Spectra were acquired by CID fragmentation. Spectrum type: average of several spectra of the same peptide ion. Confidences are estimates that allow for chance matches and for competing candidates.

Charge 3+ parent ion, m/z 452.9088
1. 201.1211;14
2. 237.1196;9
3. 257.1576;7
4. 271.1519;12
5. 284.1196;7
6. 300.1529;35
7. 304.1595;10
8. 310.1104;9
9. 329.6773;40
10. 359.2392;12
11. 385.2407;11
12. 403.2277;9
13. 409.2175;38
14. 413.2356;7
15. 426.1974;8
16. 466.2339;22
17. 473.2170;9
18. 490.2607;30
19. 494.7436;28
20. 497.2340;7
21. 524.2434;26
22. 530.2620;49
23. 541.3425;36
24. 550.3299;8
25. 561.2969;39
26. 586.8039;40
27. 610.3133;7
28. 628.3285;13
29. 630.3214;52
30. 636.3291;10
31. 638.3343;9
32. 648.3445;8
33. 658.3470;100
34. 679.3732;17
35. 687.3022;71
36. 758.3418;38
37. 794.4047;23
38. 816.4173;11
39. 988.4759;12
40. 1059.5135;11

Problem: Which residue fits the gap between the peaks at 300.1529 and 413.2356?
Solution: A residue mass of 113.0841, that of leucine or isoleucine (L/I), matches the observed gap of 113.0827.

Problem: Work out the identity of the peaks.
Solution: 304.1595: y2 +ER; 403.2277: y3 +V; 490.2607: y4 +S; 561.2969: y5 +A; 658.3470: y6 +P; 329.6773: y6^2; 816.4173: y8 +SA; 300.1529: b3 +LAD; 413.2356: b4 +L; 628.3285: b6 +QS; 237.1196: y4-NH3^2; 610.3133: b6-H2O; 385.2407: a4

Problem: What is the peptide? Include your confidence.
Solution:
  LADLQSAPASVER (99%)

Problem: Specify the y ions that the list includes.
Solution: y2, y3, y4, y5, y6 and y8.

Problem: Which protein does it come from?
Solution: Phosphoenolpyruvate carboxylase 1 (PEP1, P04711), residues 568 to 580.

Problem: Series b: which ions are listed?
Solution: b3, b4 and b6.

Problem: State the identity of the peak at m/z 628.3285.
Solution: For m/z 628.3285, the assignment is b6: the first 6 residues (LADLQS), charge 1+.